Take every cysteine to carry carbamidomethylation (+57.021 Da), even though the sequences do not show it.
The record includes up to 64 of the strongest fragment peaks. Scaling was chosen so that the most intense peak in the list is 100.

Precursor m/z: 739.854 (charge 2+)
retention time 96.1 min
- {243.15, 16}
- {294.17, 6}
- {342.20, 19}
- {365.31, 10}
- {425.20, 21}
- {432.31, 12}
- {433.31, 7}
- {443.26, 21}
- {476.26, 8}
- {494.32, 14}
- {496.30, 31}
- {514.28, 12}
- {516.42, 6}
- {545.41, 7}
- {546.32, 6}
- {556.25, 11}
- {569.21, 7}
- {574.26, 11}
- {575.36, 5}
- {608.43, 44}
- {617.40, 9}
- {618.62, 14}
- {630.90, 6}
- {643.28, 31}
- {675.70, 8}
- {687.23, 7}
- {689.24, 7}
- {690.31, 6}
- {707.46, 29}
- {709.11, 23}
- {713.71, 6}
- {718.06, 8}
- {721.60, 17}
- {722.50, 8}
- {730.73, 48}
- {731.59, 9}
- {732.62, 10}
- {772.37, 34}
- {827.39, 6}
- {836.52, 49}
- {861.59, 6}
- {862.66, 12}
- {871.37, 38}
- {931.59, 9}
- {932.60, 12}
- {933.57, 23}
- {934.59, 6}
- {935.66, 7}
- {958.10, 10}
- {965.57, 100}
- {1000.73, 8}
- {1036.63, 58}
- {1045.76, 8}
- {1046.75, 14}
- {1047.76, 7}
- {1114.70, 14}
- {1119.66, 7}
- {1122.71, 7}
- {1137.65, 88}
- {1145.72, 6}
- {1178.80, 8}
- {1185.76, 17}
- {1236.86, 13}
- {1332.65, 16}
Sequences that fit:
  [Delta:H(2)C(2)]-TDVTAEEVNEAFK	probable
Modifications: an acetaldehyde adduct on the N-terminus | Calculated mass: 1477.6937 Da | Share of listed intensity explained: 66% | Cleavages seen: 11 of 12 | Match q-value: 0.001 | Protein: Glyceraldehyde-3-phosphate dehydrogenase 2 (gapB, O34425) | Organism: Bacillus subtilis | Order taken from the database: T1-D2
Labelled peaks: 243.15 b2, 294.17 y2, 342.20 b3, 365.31 y3, 425.20 b4-H2O, 443.26 b4, 476.26 y4-H2O, 494.32 y4, 496.30 b5-H2O, 514.28 b5, 608.43 y5, 643.28 b6, 707.46 y6, 730.73 precursor-H2O++, 772.37 b7, 836.52 y7, 871.37 b8, 965.57 y8, 1036.63 y9, 1114.70 b10, 1119.66 y10-H2O, 1137.65 y10, 1236.86 y11, 1332.65 b12

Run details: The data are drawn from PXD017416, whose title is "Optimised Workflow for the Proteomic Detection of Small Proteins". The sample under study is from Bacillus subtilis subsp. subtilis str. 168. The sample: strain: 168 trp+; material: cells; extract: trypsin digest; method: LTQ Orbitrap Elite, CID. Protein cleavage by trypsin. Ion dissociation was performed by CID. Fragment tolerance: 0.5 m/z.